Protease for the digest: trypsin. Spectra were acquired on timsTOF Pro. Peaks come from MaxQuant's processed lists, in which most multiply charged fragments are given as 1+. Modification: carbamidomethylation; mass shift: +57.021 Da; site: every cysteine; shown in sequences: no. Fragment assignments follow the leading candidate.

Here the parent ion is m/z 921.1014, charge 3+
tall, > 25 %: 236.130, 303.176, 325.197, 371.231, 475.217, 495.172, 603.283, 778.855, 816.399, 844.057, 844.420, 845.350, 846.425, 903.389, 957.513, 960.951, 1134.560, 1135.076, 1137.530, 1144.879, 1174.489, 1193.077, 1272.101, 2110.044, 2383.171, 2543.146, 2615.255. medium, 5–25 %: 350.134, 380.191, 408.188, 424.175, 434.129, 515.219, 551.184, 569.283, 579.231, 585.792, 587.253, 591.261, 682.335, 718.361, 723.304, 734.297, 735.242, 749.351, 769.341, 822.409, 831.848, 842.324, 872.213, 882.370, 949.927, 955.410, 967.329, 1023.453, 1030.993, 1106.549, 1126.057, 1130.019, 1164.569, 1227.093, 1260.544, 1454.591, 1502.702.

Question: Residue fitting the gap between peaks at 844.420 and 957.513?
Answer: The interval measures 113.093 and matches leucine or isoleucine (L/I), residue mass 113.084.

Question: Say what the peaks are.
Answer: {"303.176": "y2", "350.134": "int(EYG)", "380.191": "int(IEH)", "434.129": "int(CN(+0.98)GT)", "475.217": "y4", "551.184": "b5", "603.283": "y5", "816.399": "y14 2+", "844.420": "y7", "957.513": "y8", "1023.453": "b18 2+", "1126.057": "y20-NH3 2+", "1134.560": "y20 2+", "1272.101": "y22 2+", "2110.044": "y18", "2383.171": "y21", "2543.146": "y22"}

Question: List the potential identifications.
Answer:
#1 FACN(+0.98)GTVIEHPEYGEVIQLQGDQR (strong)

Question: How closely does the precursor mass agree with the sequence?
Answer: Calculated m/z 921.1011 implies an error of +0.4 ppm.

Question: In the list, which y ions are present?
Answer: y2, y4, y5, y7, y8, y14, y18, y20, y21 and y22.